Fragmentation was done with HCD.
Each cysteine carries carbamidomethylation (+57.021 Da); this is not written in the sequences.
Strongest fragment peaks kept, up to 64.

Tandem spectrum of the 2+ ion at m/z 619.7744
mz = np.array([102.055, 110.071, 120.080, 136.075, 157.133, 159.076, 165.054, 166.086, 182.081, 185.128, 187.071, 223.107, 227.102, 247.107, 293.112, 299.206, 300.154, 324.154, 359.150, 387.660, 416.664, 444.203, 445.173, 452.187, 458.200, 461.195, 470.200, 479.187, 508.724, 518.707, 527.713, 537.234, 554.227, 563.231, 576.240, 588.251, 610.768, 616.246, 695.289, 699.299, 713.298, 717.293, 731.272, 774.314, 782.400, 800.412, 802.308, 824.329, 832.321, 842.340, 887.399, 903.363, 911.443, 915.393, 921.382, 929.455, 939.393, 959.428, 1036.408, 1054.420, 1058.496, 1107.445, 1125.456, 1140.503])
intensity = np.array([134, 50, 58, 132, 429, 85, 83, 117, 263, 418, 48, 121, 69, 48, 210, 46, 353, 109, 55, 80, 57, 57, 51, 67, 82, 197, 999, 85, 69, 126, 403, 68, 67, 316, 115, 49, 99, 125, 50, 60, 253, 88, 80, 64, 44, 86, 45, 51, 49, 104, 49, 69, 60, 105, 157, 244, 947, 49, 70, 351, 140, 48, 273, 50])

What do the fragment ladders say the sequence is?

Converting the precursor at m/z 619.7744 (2+) to neutral mass gives 1237.534 Da.

Starting from water plus a proton (19.018), the y series reads from the C-terminus:
y1 166.086: +147.068 = F
y2 223.107: +57.021 = G
y3 324.154: +101.047 = T
y5 576.240: +252.086 = possibly D + H (order not shown)
y6 713.298: +137.058 = H
y7 842.340: +129.042 = E
y8 939.393: +97.053 = P
y9 1054.420: +115.027 = D
y10 1125.456: +71.036 = A
Step from the last y ion to MH+: 113.09 = L/I

b series, read from the N-terminus, starting from a proton (1.007):
b2 185.128: +184.121 = possibly A + L/I (order not shown)
b3 300.154: +115.026 = D
b 915.393: +615.239 = residues left unassigned
From the end of the b ladder to the whole peptide (MH+, less water): 305.14 = residues left unassigned

Sequence with mass gaps: LADPEH<gap 252.086>TGF. Read L as L or I.

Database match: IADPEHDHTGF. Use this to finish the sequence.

252.086 Da is DH, whose residues add up to 252.086.
Its calculated mass is 1237.536 Da, and the precursor gives 1237.534.

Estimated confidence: confident
What each peak is:
- y1, 166.086
- y2, 223.107
- y3, 324.154
- y5, 576.240
- y6, 713.298
- y7, 842.340
- y8, 939.393
- y8²⁺, 470.200
- y9, 1054.420
- y9²⁺, 527.713
- y10, 1125.456
- y10²⁺, 563.231
- b2, 185.128
- b3, 300.154
- b8, 915.393
- b8²⁺, 458.200
- b9²⁺, 508.724
- b10²⁺, 537.234
- y6-H2O, 695.289
- y7-H2O, 824.329
- y8-H2O, 921.382
- y8-H2O²⁺, 461.195
- y9-H2O, 1036.408
- y9-H2O²⁺, 518.707
- y10-H2O, 1107.445
- y10-H2O²⁺, 554.227
- a2, 157.133
- a8, 887.399
- parent-H2O²⁺, 610.768
- internal TG, 159.076
- internal AD, 187.071
- internal PE, 227.102
- internal DPEH, 479.187
- internal PEHDH, 616.246
- internal PEHDHT, 717.293
- immonium E, 102.055
- immonium H, 110.071
- immonium F, 120.080